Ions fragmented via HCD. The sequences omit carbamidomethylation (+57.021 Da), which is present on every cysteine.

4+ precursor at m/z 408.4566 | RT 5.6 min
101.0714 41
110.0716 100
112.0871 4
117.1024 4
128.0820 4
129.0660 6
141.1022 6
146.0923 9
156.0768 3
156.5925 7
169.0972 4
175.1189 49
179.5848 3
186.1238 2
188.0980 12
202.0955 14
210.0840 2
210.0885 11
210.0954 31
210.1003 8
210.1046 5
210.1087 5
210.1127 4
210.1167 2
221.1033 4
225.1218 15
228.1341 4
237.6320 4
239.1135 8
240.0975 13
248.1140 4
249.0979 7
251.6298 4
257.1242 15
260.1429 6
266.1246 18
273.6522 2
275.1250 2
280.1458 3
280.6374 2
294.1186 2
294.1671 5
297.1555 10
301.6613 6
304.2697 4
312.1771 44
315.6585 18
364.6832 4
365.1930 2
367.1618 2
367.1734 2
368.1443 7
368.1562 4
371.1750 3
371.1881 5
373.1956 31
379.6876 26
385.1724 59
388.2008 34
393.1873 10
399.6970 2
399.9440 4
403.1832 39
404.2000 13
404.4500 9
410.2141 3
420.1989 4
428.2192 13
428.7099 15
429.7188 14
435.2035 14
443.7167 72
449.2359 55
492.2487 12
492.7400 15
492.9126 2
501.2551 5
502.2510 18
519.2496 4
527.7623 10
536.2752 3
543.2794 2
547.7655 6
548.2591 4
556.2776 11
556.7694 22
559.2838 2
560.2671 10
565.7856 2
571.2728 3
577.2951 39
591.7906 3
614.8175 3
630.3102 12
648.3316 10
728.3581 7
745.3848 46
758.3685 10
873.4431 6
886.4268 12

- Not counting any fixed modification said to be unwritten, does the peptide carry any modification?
  No modifications to list.

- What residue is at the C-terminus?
  Arginine, R.

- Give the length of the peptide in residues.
  Residue count: 13.

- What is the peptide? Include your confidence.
  HQHVQQQPAQHHR
Confidence: 99%

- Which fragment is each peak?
  y1 (175.1189); y2 (312.1771); y2++ (156.5925); y3 (449.2359); y3++ (225.1218); y4 (577.2951); y5 (648.3316); y6 (745.3848); y6++ (373.1956); y7 (873.4431); y8++ (501.2551); y10++ (614.8175); y10+++ (410.2141); b2 (266.1246); b3 (403.1832); b3++ (202.0955); b4 (502.2510); b4++ (251.6298); b5 (630.3102); b5++ (315.6585); b6 (758.3685); b6++ (379.6876); b7 (886.4268); b7++ (443.7167); b8++ (492.2487); b9++ (527.7623); b10++ (591.7906); y2-H2O (294.1671); y4-H2O (559.2838); y4-NH3 (560.2671); y4-NH3++ (280.6374); y6-NH3 (728.3581); y6-NH3++ (364.6832); y7-NH3++ (428.7099); y8-NH3++ (492.7400); y9-NH3++ (556.7694); b2-H2O (248.1140); b2-NH3 (249.0979); b3-H2O (385.1724); b6-NH3++ (371.1750); b7-NH3++ (435.2035); b9-NH3++ (519.2496); parent-NH3++++ (404.2000); internal PA-CO (141.1022); internal PA (169.0972); internal VQ (228.1341); internal QQ (257.1242); internal HH (275.1250); internal QPA (297.1555); internal QHV (365.1930); internal PAQHH (571.2728); immonium Q (101.0714); immonium H (110.0716); immonium R-NH3 (112.0871); parent-NH3++++ M+1 (404.4500)

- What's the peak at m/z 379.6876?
  Peak m/z 379.6876 -> b6++: the first 6 residues (HQHVQQ), charge 2+.